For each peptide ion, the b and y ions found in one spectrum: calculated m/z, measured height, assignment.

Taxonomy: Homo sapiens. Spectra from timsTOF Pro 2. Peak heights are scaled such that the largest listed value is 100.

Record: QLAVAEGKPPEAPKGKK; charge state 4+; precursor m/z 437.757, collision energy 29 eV
mz[279.192] = 51 y(5)²⁺
mz[314.711] = 39 y(6)²⁺
mz[332.229] = 24 y(3)
mz[427.758] = 46 y(8)²⁺
mz[460.324] = 27 y(4)
mz[476.285] = 100 y(9)²⁺
mz[540.332] = 36 y(10)²⁺
mz[557.377] = 45 y(5)
mz[568.843] = 58 y(11)²⁺
mz[596.322] = 49 b(12)²⁺
mz[628.414] = 42 y(6)
mz[633.364] = 41 y(12)²⁺
mz[668.883] = 33 y(13)²⁺
mz[718.417] = 56 y(14)²⁺
mz[757.457] = 63 y(7)
mz[854.509] = 75 y(8)
mz[951.562] = 57 y(9)
mz[1336.758] = 28 y(13)

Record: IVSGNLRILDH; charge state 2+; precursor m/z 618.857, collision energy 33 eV
mz[653.373] = 73 y(5)
mz[740.441] = 100 b(7)
mz[880.500] = 42 y(7)
mz[937.521] = 41 y(8)
mz[966.609] = 67 b(9)
mz[1024.553] = 84 y(9)
mz[1081.636] = 54 b(10)
mz[1123.622] = 32 y(10)

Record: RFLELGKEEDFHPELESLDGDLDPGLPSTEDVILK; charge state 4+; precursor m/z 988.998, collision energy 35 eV
mz[501.279] = 72 y(9)²⁺
mz[546.303] = 25 b(4)
mz[557.821] = 50 y(10)²⁺
mz[634.858] = 52 y(12)²⁺
mz[692.372] = 23 y(13)²⁺
mz[748.914] = 37 y(14)²⁺
mz[751.375] = 51 b(12)²⁺
mz[817.467] = 20 y(7)
mz[904.499] = 32 y(8)
mz[985.486] = 79 b(16)²⁺
mz[1001.551] = 100 y(9)
mz[1029.002] = 35 b(17)²⁺
mz[1114.635] = 34 y(10)
mz[1171.657] = 37 y(11)
mz[1229.082] = 48 b(21)²⁺
mz[1268.710] = 23 y(12)
mz[1285.624] = 21 b(22)²⁺
mz[1343.138] = 62 b(23)²⁺
mz[1383.737] = 17 y(13)
mz[1420.175] = 29 b(25)²⁺
mz[1476.717] = 30 b(26)²⁺

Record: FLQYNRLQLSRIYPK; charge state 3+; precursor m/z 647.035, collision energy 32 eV
mz[244.166] = 34 y(2)
mz[261.160] = 31 b(2)
mz[389.218] = 32 b(3)
mz[407.229] = 26 y(3)
mz[468.259] = 35 b(7)²⁺
mz[520.313] = 17 y(4)
mz[552.282] = 14 b(4)
mz[694.412] = 29 y(11)²⁺
mz[710.396] = 43 b(11)²⁺
mz[763.446] = 23 y(6)
mz[766.938] = 26 b(12)²⁺
mz[775.944] = 100 y(12)²⁺
mz[822.426] = 12 b(6)
mz[839.973] = 73 y(13)²⁺
mz[848.470] = 15 b(13)²⁺
mz[876.530] = 17 y(7)
mz[896.515] = 35 y(14)²⁺
mz[896.996] = 29 b(14)²⁺
mz[1004.589] = 6 y(8)
mz[1117.673] = 15 y(9)
mz[1263.684] = 15 b(10)